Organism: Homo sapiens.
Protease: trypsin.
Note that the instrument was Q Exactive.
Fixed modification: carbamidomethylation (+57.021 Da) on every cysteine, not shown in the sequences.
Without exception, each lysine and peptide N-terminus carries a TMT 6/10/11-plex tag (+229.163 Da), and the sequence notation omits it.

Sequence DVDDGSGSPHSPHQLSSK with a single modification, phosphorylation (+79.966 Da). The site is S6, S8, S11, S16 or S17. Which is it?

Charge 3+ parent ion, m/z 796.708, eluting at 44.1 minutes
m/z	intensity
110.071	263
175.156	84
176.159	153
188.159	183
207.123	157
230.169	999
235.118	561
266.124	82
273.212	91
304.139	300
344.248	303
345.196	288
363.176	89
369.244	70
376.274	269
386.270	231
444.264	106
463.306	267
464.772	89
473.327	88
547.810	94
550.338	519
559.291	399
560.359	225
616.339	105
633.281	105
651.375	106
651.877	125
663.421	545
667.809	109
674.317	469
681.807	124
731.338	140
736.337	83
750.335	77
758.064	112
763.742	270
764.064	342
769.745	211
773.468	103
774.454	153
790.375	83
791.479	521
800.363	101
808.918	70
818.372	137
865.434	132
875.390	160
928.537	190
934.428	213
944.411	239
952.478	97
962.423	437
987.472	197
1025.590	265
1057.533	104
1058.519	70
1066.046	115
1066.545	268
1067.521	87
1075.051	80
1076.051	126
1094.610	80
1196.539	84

For b8 at 962.423 and b10 at 1196.539, S11 gives a match and placement on S8 gives none. The signal assigned to b6 at 818.372, b7 at 875.390 and b8 at 962.423 is compatible with S11 and not with S6. Judged by y3 at 550.338, y4 at 663.421 and y5 at 791.479, the fit is to S11 and not to S16. The modification sits at S11, so the peptide is DVDDGSGSPHS[Phospho]PHQLSSK.

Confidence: 90%
Assigned peaks: imm(H) (110.071) | int PH-CO (207.123) | cleaved tag (230.169) | int PH (235.118) | int HQ (266.124) | b1 (345.196) | int PHQ (363.176) | y1 (376.274) | b2 (444.264) | y2 (463.306) | y6 2+ (464.772) | y8-H3PO4 2+ (547.810) | y3 (550.338) | b3 (559.291) | y9-H3PO4 2+ (616.339) | b11-H3PO4 2+ (633.281) | y4 (663.421) | b4 (674.317) | b12-H3PO4 2+ (681.807) | b5 (731.338) | b13-H3PO4 2+ (750.335) | y5-H2O (773.468) | y5-NH3 (774.454) | a6 (790.375) | y5 (791.479) | b6-H2O (800.363) | y14-H3PO4 2+ (808.918) | b6 (818.372) | b7 (875.390) | y6 (928.537) | a8 (934.428) | b8-H2O (944.411) | b8 (962.423) | y7 (1025.590) | y8-H3PO4 (1094.610) | b10 (1196.539)